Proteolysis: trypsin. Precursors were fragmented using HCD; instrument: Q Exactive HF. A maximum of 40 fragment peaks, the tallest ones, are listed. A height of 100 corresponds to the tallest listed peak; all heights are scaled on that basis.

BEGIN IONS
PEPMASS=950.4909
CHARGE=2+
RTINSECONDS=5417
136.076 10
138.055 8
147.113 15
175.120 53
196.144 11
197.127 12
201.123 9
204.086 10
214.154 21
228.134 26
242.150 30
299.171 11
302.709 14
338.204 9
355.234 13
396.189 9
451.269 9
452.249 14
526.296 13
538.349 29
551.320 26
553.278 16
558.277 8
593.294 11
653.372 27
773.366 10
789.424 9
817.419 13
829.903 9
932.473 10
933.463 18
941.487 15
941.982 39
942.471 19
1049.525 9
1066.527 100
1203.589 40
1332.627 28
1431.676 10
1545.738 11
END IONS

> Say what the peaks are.
175.120 (y1) | 214.154 (a2) | 228.134 (internal-LN) | 242.150 (b2) | 338.204 (b3-NH3) | 355.234 (b3) | 451.269 (b4-H2O) | 452.249 (b4-NH3) | 538.349 (y4) | 551.320 (b5-NH3) | 558.277 (b10-NH3^2) | 593.294 (y10-H2O^2) | 653.372 (y5) | 773.366 (y13^2) | 817.419 (b7-NH3) | 829.903 (y14^2) | 941.487 (precursor-H2O^2) | 941.982 (precursor-NH3^2) | 1066.527 (y9) | 1203.589 (y10) | 1332.627 (y11) | 1431.676 (y12) | 1545.738 (y13)

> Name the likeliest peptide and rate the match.
QLLNVEHPNSDDILHR - secure

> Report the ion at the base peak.
The ion y9 gives the peak at m/z 1066.527; it corresponds to the last 9 residues (PNSDDILHR), charge 1+.

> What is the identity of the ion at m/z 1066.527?
Peak m/z 1066.527 -> y9: the last 9 residues (PNSDDILHR), charge 1+.